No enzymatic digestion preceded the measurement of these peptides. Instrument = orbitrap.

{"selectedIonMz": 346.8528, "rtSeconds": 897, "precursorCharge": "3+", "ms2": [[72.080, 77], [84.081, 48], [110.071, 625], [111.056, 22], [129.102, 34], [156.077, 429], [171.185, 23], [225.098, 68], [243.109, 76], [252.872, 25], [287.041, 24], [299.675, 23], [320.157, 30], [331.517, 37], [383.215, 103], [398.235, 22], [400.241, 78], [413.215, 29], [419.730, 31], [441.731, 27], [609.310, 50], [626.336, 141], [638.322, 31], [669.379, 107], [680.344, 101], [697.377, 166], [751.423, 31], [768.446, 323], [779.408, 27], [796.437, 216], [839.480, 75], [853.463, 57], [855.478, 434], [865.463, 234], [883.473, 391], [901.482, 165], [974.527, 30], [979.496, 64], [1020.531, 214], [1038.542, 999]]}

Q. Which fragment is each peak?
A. 156.077 y1+ +H, 243.109 y2+ +S, 413.215 y4+ +AV, 320.157 y6++ +PE, 441.731 y8++ +SR, 400.241 b3+ +RSR, 626.336 b5+ +PE, 697.377 b6+ +A, 796.437 b7+ +V, 883.473 b8+ +S, 225.098 y2-H2O+, 383.215 b3-NH3+, 609.310 b5-NH3+, 680.344 b6-NH3+, 779.408 b7-NH3+, 865.463 b8-H2O+, 669.379 a6+, 768.446 a7+, 855.478 a8+, 1038.542 precursor+, 72.080 immonium V, 110.071 immonium H

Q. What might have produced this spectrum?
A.
* RSRPEAVSH	99%